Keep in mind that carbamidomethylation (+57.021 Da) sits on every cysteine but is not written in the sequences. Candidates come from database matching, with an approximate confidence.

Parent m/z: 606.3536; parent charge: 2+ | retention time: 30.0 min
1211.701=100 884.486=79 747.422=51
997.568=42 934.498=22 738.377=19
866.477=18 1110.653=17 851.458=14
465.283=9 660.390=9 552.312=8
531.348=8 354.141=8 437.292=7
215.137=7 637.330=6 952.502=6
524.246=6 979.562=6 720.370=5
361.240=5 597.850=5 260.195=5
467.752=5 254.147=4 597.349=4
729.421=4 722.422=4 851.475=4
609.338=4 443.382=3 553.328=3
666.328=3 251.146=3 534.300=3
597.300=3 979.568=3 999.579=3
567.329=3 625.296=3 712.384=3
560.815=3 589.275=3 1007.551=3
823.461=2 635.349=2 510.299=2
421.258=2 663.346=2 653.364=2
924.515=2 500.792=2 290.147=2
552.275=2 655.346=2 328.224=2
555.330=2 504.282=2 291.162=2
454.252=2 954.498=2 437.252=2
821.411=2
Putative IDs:
1. TLLHSEGLTIK | almost certain, 99%
Mass error: +0.4 ppm
Bonds covered: 9 of 10
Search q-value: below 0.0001
Protein's organism: Caulobacter vibrioides
Observed mass: 1210.693 Da
Residues the ladder does not order: I10-K11
Matched peaks: [(260.195, "y(2)"), (361.240, "y(3)"), (531.348, "y(5)"), (660.390, "y(6)"), (747.422, "y(7)"), (884.486, "y(8)"), (997.568, "y(9)"), (1110.653, "y(10)"), (215.137, "b(2)"), (328.224, "b(3)"), (465.283, "b(4)"), (552.312, "b(5)"), (738.377, "b(7)"), (851.458, "b(8)"), (952.502, "b(9)"), (729.421, "y(7)-H2O"), (866.477, "y(8)-H2O"), (979.562, "y(9)-H2O"), (534.300, "b(5)-H2O"), (663.346, "b(6)-H2O"), (720.370, "b(7)-H2O"), (934.498, "b(9)-H2O"), (467.752, "b(9)-H2O^2"), (823.461, "a(8)"), (924.515, "a(9)"), (597.349, "parent-H2O^2"), (597.850, "parent-NH3^2"), (1211.701, "parent"), (354.141, "HSE internal")]

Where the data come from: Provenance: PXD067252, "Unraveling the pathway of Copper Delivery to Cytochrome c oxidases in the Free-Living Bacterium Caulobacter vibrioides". Organism of origin: Caulobacter vibrioides NA1000. Conditions of this sample: strain: NA1000; material: whole cells. Protease for the digest: trypsin. Which instrument? timsTOF Pro.